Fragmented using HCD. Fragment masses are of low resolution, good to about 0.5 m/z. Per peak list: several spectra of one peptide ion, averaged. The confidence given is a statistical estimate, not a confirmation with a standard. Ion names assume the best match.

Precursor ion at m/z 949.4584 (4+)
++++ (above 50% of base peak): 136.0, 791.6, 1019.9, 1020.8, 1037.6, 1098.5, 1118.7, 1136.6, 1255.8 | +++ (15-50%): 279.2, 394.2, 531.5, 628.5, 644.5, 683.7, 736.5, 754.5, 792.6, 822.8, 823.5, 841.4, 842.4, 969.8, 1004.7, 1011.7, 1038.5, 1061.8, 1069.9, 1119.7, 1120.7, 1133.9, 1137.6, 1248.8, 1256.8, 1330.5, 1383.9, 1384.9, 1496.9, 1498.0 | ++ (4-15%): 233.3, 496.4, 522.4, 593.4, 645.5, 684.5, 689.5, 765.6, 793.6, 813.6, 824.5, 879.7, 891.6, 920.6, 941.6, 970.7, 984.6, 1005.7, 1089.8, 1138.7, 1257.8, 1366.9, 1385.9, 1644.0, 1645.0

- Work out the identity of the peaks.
  y(5)+ 531.5 | y(6)+ 644.5 | y(7)+ 791.6 | y(9)+ 1004.7 | y(10)+ 1118.7 | y(11)+ 1255.8 | y(11)++ 628.5 | y(12)+ 1383.9 | y(13)+ 1496.9 | y(14)+ 1644.0 | y(14)++ 822.8 | y(17)++ 1019.9 | y(18)++ 1069.9 | y(19)++ 1098.5 | y(20)++ 1133.9 | y(22)++ 1248.8 | y(23)++ 1330.5 | b(7)+ 754.5 | b(8)+ 841.4 | b(10)+ 1037.6 | b(11)+ 1136.6 | b(14)++ 765.6 | y(12)-NH3+ 1366.9 | b(7)-H2O+ 736.5 | b(8)-H2O+ 823.5 | imm(Y) 136.0 | y(6)+ M+1 645.5 | y(7)+ M+1 792.6 | b(8)-H2O+ M+1 824.5 | b(8)+ M+1 842.4 | y(9)+ M+1 1005.7 | b(10)+ M+1 1038.5 | y(10)+ M+1 1119.7 | b(11)+ M+1 1137.6 | y(11)+ M+1 1256.8 | y(12)+ M+1 1384.9 | y(13)+ M+1 1498.0 | y(14)+ M+1 1645.0

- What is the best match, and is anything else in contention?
  EGDSEVHSPVVYDDAGVTYMFIQHNNVFLLTAAR
Posterior probability: 99%

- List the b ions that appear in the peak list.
  b7, b8, b10, b11 and b14.

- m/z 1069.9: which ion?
  The peak at m/z 1069.9 is y(18)++: the last 18 residues (VTYMFIQHNNVFLLTAAR), charge 2+.